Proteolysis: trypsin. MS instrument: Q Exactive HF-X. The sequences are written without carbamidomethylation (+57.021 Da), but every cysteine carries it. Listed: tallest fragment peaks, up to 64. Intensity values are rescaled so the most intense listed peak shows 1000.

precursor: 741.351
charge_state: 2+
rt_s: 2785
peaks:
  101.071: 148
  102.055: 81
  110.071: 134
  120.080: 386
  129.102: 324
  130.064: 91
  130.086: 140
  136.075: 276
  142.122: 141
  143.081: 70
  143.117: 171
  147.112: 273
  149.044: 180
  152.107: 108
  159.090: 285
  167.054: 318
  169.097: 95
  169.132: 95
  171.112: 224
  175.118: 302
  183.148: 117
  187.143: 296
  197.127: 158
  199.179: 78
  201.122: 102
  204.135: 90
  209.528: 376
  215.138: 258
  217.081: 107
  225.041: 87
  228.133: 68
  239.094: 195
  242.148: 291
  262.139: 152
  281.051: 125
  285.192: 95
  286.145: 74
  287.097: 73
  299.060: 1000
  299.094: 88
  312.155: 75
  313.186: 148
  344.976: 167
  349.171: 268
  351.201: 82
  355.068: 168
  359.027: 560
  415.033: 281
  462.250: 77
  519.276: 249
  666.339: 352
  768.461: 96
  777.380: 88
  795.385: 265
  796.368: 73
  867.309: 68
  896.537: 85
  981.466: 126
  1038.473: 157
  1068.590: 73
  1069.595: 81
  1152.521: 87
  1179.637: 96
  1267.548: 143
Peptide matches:
  LTDNGWEFGLSDK (very strong)
PTMs: none | Formula: C66H96N16O23 | Monoisotopic mass: 1480.6834 Da | Share of listed intensity explained: 37% | Bond coverage: 11 of 12 | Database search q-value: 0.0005 | Order taken from the database: L1-T2
Ion assignments: immonium E (102.055), immonium F (120.080), y1-H2O (129.102), y1-NH3 (130.086), y1 (147.112), immonium W (159.090), a2 (187.143), b2-H2O (197.127), b2 (215.138), y2 (262.139), int(DNG) (287.097), b3-H2O (312.155), y3 (349.171), y4 (462.250), y5 (519.276), y6 (666.339), y7-H2O (777.380), y7 (795.385), y8 (981.466), y9 (1038.473), y10 (1152.521), y11 (1267.548)